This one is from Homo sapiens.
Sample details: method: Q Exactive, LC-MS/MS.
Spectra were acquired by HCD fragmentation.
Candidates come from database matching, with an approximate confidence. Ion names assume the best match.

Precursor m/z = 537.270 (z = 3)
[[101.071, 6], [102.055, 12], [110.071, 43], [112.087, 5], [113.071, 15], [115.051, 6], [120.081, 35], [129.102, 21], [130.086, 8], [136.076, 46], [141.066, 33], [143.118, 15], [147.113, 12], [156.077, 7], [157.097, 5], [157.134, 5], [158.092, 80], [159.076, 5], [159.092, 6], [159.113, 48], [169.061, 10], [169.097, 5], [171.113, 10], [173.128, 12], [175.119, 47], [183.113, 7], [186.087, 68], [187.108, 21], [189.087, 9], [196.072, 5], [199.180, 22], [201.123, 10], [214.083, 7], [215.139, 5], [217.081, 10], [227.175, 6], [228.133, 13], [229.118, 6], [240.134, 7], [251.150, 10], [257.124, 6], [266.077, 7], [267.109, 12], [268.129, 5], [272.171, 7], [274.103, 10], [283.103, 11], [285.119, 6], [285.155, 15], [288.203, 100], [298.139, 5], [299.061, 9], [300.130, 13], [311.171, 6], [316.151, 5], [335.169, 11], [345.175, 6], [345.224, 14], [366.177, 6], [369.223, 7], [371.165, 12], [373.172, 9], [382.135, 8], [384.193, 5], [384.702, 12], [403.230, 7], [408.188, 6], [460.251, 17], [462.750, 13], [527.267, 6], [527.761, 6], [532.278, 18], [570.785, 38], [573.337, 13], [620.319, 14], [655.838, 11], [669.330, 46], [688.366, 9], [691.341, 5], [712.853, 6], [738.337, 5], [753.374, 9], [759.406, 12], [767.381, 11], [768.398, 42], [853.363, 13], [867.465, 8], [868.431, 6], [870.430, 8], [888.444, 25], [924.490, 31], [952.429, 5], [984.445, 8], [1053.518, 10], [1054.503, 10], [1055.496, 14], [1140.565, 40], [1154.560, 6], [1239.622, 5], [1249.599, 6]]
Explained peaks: y1 +R = 175.119, y2 +L = 288.203, y3 +D = 403.230, y4 +E = 532.278, y5 +H = 669.330, y5++ = 335.169, y6 +V = 768.398, y6++ = 384.702, y7 +V = 867.465, y8 +G = 924.490, y8++ = 462.750, y9++ +E = 527.267, y10 +S = 1140.565, y10++ = 570.785, y11 +V = 1239.622, y11++ = 620.319, y12++ +A = 655.838, y13++ +N = 712.853, b2 +NA = 186.087, b3 +N = 300.130, b4 +A = 371.165, b2-NH3 = 169.061, b3-NH3 = 283.103, a2 = 158.092, internal GV-CO = 129.102, internal AV-CO = 143.118, internal GV = 157.097, internal VS-CO = 159.113, internal VS-H2O = 169.097, internal AV = 171.113, internal VS = 187.108, internal SE-CO = 189.087, internal DL-CO = 201.123, internal SE = 217.081, internal DL = 229.118, internal ANA = 257.124, internal HE = 267.109, internal SEG = 274.103, internal NAV = 285.155, internal VSE-H2O = 298.139, internal VSE = 316.151, internal VHE = 366.177, internal VSEG = 373.172, internal HED = 382.135, immonium E = 102.055, immonium H = 110.071, immonium R-NH3 = 112.087
Best match: NANAVSEGVVHEDLR
Confidence in the match: 0.99
Calculated mass: 1608.7856 Da
Explained intensity: 63%
Precursor neutral mass: 1608.788 Da
Order taken from the database: N1-A2